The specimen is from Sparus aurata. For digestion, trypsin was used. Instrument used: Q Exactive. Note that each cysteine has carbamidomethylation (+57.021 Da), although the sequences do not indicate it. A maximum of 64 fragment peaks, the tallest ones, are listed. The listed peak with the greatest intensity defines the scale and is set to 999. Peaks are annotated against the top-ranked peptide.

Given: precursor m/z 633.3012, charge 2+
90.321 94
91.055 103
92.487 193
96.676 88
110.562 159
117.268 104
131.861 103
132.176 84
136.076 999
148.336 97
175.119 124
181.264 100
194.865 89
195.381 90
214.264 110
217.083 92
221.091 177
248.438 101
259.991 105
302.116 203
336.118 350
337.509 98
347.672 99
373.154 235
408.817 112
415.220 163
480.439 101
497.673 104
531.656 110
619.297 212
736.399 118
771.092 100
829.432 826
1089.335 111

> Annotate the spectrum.
* 136.076 = imm. Y
* 829.432 = y7
* 336.118 = b3
* 619.297 = y5
* 221.091 = b2
* 415.220 = y7 2+
* 175.119 = y1
* 217.083 = internal DT

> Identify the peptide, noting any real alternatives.
1. YGDTPLCNAVR [99%]

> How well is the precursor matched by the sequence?
Calculation gives m/z 633.3008, hence an error of +0.7 ppm.

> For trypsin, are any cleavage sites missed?
Missed cleavages: none.

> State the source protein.
asparaginase (ASPG, A0A671UXT4), residues 537 to 547.

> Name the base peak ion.
The peak at m/z 136.076 belongs to imm. Y, i.e. the immonium ion of tyrosine.